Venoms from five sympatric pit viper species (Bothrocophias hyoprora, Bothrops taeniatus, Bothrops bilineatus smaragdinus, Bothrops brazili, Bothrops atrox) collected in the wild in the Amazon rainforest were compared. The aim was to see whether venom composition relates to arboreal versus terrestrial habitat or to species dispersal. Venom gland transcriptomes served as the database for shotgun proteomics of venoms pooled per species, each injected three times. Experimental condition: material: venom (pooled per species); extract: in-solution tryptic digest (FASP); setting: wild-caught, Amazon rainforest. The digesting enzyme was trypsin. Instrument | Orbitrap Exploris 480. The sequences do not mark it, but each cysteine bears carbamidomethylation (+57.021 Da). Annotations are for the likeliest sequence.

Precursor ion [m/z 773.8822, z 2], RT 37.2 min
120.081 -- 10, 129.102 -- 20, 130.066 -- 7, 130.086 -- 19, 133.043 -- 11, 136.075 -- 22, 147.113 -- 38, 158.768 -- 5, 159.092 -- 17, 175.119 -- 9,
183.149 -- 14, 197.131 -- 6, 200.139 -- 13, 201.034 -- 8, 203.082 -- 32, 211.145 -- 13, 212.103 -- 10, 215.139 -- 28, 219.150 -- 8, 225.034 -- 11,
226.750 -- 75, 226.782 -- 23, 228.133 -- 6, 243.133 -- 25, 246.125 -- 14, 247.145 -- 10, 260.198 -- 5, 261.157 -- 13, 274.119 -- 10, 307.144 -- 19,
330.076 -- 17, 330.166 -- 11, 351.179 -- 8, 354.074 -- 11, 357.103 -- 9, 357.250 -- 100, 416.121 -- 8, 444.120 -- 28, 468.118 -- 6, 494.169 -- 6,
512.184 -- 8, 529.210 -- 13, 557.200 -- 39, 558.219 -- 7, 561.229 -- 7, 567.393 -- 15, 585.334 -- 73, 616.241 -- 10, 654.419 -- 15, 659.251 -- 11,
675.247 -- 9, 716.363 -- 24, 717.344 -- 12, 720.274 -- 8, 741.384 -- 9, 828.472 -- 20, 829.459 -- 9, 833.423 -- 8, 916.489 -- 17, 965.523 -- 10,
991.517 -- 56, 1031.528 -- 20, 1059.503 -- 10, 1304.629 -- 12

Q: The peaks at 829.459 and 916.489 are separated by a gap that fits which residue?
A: The spacing of 87.030 matches serine (S), whose residue mass is 87.032.

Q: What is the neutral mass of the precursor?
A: 1545.750 Da, which is the difference m/z − 1.00728 multiplied by 2.

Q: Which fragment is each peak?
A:
y1 +K 147.113
y2 +N 261.157
y5 +PNI 585.334
y6 +M 716.363
y7 +L 829.459
y8 +S 916.489
y9 +D 1031.528
y11 +SW 1304.629
y12 2+ +E 717.344
b2 +LE 243.133
b3 +S 330.166
y1-H2O 129.102
y1-NH3 130.086
a2 215.139
W immonium 159.092

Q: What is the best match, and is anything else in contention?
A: LESWDSLMPNINK [99%]

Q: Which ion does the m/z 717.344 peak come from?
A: Peak m/z 717.344 -> y12 2+: the last 12 residues (ESWDSLMPNINK), charge 2+.

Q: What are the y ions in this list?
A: y1, y2, y5, y6, y7, y8, y9, y11 and y12.

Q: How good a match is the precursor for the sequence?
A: Against the calculated m/z of 773.8821, the error is +0.1 ppm.